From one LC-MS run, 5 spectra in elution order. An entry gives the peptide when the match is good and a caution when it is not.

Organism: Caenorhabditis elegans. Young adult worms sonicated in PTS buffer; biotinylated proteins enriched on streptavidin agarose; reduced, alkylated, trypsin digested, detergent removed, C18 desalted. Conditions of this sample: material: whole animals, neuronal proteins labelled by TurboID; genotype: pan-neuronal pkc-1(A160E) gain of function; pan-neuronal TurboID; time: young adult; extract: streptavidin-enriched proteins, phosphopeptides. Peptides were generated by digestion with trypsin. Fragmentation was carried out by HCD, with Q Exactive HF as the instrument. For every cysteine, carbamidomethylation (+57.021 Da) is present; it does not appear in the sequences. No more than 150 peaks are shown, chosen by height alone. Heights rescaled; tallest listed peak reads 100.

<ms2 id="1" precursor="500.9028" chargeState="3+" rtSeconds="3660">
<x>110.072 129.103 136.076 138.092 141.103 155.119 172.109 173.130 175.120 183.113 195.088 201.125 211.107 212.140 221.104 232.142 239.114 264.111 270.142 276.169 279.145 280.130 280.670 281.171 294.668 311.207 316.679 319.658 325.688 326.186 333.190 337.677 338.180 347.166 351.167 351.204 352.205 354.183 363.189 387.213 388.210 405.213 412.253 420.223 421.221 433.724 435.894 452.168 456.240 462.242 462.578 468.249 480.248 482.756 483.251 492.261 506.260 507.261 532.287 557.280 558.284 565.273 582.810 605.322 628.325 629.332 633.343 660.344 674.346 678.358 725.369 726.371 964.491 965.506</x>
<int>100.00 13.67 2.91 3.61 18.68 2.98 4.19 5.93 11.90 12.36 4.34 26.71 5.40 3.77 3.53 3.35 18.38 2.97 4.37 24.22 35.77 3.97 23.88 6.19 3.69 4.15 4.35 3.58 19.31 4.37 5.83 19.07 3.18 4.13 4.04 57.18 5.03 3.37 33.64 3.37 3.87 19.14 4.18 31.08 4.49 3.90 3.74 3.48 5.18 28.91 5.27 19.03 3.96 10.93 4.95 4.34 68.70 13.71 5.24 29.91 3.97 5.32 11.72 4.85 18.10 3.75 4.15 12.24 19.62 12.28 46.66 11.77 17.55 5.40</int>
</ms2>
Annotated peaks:
mz,ion
110.07,immonium H
173.13,int. TV-CO
175.12,y1
183.11,int. TV-H2O
201.13,int. TV
221.10,b2-H2O
232.14,y2
239.11,b2
270.14,y5-H2O++
279.15,y5++
333.19,y3
354.18,y7-H2O++
363.19,y7++
388.21,b8-H3PO4++
420.22,y4
468.25,prec-H3PO4+++
482.76,y10-H3PO4++
492.26,b10-H3PO4++
532.29,y11-H3PO4++
557.28,y5
558.28,y5 isotope
565.27,b6-H3PO4
582.81,y12-H3PO4++
628.33,y6
629.33,y6 isotope
633.34,y13-H3PO4++
678.36,b7-H3PO4
725.37,y7
726.37,y7 isotope
ID: HTTVGS[Phospho]IPAHSTGR, probability 99%
Error: -1.1 ppm | Protein's organism: Caenorhabditis elegans

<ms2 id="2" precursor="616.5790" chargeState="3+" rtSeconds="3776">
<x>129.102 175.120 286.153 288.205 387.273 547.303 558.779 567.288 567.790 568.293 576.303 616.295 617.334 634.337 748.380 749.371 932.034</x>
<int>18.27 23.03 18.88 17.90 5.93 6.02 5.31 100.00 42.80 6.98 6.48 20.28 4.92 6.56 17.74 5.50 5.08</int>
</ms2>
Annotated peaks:
mz,ion
175.12,y1
286.15,b2
288.21,y2
387.27,y3
547.30,y4
634.34,y5
748.38,y6
ID: RES[Phospho]DSDDSQNSCVLR, probability 40%; or RESDS[Phospho]DDSQNSCVLR, probability 30%; or RESDSDDS[Phospho]QNSCVLR, probability 30%
Positional isomers that this scan does not fully resolve.
Protein's organism: Caenorhabditis elegans

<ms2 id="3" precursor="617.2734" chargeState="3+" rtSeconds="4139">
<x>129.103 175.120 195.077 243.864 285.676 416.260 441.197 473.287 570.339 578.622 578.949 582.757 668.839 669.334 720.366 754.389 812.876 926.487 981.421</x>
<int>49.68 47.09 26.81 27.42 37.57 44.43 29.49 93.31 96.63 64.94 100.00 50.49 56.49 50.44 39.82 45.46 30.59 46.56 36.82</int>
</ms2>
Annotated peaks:
mz,ion
175.12,y1
285.68,y6++
416.26,y4
441.20,b8-H2O++
473.29,y5
570.34,y6
668.84,y13-H3PO4++
754.39,y8-H3PO4
981.42,b9-NH3
ID: QGETPRDDVDS[Phospho]PGGAIR, probability 90%
Error: -1.1 ppm | Protein's organism: Caenorhabditis elegans

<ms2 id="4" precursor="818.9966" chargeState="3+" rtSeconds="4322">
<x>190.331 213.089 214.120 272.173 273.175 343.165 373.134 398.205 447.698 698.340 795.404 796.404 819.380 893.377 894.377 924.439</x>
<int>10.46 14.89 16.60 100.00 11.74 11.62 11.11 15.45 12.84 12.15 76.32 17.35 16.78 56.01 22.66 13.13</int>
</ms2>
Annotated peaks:
mz,ion
213.09,int. PD
214.12,b2
272.17,y2
273.18,y2 isotope
343.17,b3
373.13,int. NEE
398.21,y7-H3PO4++
698.34,y6-H3PO4
795.40,y7-H3PO4
796.40,y7-H3PO4 isotope
893.38,y7
894.38,y7 isotope
924.44,y8-H3PO4
ID: VNEESTDASENQEEPDELS[Phospho]PR, probability 90%
Error: -1.1 ppm | Protein's organism: Caenorhabditis elegans

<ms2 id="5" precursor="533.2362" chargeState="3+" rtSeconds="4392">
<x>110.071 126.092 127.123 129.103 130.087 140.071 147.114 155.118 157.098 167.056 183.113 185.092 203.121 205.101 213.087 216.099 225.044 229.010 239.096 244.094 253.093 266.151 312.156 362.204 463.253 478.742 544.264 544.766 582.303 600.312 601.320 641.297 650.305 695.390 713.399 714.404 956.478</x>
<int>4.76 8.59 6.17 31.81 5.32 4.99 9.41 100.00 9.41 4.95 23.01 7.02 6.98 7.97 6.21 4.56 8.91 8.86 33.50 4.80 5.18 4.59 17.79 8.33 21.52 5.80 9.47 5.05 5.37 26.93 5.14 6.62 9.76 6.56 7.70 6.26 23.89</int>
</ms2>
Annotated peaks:
mz,ion
110.07,immonium H
129.10,y1-H2O
130.09,y1-NH3
147.11,y1
183.11,b2-H3PO4
216.10,int. SQ
244.09,int. NE
253.09,a2
312.16,b3-H3PO4
362.20,y3
463.25,y4
478.74,y8++
544.26,y9++
544.77,y9++ isotope
582.30,y5-H2O
600.31,y5
601.32,y5 isotope
650.31,y11-H2O++
695.39,y6-H2O
713.40,y6
714.40,y6 isotope
956.48,y8
ID: S[Phospho]IETMNEIHTSQK, probability 95%
Error: +0.8 ppm | Protein's organism: Caenorhabditis elegans